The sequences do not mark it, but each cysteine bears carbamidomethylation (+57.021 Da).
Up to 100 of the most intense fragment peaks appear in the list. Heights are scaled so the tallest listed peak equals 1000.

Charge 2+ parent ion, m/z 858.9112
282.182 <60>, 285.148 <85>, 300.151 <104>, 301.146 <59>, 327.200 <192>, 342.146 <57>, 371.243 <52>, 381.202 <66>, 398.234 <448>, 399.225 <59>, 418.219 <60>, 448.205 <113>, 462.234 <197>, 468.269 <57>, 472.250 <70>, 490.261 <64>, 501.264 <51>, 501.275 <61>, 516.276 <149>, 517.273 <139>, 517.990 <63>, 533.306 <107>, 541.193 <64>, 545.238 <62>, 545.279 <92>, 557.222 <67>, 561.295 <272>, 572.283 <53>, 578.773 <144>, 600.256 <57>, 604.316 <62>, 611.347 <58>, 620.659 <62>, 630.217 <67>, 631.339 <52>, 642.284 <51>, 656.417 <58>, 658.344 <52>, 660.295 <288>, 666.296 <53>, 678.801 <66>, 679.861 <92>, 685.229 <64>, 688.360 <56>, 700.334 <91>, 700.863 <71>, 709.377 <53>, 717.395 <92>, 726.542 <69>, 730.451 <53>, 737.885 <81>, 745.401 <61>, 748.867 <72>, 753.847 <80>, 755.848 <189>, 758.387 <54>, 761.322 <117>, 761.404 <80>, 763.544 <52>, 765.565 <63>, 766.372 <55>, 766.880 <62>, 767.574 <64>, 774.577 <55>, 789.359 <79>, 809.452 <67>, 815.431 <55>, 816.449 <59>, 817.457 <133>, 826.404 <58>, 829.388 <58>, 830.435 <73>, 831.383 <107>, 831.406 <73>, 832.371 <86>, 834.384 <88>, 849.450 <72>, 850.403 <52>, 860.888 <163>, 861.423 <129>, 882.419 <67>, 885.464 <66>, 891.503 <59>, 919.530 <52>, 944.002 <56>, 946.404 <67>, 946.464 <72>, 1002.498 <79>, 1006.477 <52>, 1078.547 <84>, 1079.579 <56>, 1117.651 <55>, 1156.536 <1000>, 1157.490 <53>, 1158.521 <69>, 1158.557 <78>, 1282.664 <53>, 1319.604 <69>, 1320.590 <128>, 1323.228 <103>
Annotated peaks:
327.200,b3
381.202,b4-NH3
398.234,b4
533.306,a5
561.295,b5
578.773,y9++
658.344,b6
660.295,y10++
700.334,y5
831.383,y6
850.403,precursor-NH3++
946.404,y7
1156.536,y9
1319.604,y10
Proposed sequence: LVNAYPLDMSQYFR
Probability: 0.99
Modifications: none
Elemental formula: C79H117N19O22S
Mass error: -15.3 ppm
Neutral mass: 1715.808 Da
Order taken from the database: L1-N3, S10-R14

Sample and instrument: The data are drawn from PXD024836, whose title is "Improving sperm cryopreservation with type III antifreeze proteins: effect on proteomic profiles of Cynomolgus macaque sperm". Experimental condition: organism: Macaca fascicularis; material: sperm. The proteins had been digested by trypsin. Spectra were acquired on timsTOF Pro.